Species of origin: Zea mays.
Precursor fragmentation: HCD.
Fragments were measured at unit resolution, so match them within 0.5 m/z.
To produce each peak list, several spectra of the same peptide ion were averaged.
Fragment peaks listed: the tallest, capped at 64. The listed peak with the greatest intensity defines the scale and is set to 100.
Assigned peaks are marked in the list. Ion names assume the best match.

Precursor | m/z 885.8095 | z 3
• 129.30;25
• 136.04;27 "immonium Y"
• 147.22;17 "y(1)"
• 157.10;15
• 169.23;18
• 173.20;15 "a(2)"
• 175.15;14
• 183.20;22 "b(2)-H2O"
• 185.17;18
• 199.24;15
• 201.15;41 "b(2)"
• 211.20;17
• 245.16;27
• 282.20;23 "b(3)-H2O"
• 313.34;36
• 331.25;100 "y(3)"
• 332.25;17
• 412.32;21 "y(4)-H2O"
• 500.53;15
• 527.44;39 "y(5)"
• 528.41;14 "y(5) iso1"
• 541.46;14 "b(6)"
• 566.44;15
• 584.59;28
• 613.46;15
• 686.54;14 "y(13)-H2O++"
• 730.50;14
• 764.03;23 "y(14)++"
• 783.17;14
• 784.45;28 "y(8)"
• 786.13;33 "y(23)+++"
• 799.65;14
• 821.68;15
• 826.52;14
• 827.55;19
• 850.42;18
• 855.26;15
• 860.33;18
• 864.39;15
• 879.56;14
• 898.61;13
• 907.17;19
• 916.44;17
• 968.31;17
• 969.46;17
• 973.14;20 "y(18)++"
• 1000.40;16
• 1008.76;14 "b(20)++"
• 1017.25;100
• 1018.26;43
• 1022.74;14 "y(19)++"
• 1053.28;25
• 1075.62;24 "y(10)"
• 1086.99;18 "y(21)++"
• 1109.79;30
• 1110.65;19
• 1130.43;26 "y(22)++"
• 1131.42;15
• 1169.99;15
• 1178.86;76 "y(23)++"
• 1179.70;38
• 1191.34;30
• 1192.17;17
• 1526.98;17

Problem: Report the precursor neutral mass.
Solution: 2654.407 Da. Working: subtract the proton mass 1.00728 from the m/z, then multiply by 3.

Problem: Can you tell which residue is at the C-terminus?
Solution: Lysine (K)

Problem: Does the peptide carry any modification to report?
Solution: None to report.

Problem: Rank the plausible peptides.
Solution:
1. LSVPSGAVTAVFHNSIYQGSLPVPSK | 99%

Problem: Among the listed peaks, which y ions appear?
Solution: y1, y3, y5, y8, y10, y14, y18, y19, y21, y22 and y23.

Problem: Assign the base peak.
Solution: The peak at m/z 331.25 is the ion y(3), which here means the last 3 residues (PSK), charge 1+.

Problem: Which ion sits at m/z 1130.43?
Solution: The ion at m/z 1130.43 is y(22)++, corresponding to the last 22 residues (SGAVTAVFHNSIYQGSLPVPSK), charge 2+.

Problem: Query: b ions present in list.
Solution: b2, b6 and b20.